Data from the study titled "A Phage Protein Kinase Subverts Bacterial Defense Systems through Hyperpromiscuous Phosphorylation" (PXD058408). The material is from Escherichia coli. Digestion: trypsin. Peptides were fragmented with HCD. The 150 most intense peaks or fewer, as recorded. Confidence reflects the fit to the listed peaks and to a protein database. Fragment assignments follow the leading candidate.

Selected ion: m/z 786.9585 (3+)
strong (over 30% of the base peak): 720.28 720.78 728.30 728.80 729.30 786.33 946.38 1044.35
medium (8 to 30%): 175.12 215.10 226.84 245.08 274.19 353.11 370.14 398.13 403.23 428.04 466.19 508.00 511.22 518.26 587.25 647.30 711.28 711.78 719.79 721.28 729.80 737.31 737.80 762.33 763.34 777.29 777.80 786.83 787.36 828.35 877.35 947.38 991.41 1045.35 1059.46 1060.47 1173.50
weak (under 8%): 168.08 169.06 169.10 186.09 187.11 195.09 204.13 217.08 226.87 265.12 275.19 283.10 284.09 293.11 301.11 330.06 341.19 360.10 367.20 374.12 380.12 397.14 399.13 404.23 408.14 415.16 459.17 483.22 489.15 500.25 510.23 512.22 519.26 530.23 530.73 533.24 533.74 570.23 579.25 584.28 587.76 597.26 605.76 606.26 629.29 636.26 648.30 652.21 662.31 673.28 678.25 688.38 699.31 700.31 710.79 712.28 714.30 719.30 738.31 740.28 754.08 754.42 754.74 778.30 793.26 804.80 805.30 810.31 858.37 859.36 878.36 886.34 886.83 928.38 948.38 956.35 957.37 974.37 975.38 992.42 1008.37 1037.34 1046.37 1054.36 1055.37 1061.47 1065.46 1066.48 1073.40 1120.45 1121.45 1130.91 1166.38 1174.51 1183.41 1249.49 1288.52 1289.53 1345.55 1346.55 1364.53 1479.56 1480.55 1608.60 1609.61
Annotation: 204.13 [y2], 341.19 [y3], 584.28 [y5], 699.31 [y6], 828.35 [y7], 991.41 [y8], 1120.45 [y9], 1249.49 [y10], 1364.53 [y11], 1479.56 [y12], 740.28 [y12(2+)], 1608.60 [y13], 804.80 [y13(2+)], 886.34 [y14(2+)], 1008.37 [y16(2+)], 215.10 [b2], 459.17 [b4], 974.37 [y8-17], 187.11 [a2], 700.31 [y6+i], 805.30 [y13(2+)+i], 975.38 [y8-17+i], 992.42 [y8+i], 1121.45 [y9+i], 1480.55 [y12+i], 1609.61 [y13+i]
Shortlist:
- VDEDEYEDDEEYEDENHGK: 0.90
Mods: none; Calculated monoisotopic mass: 2357.8568 Da; Error: -1.3 ppm; Explained intensity: 9%; Bond coverage: 15 of 18; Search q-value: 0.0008; Protein's organism: Escherichia coli; Observed mass: 2357.854 Da; Peptide ends: one end was not made by the enzyme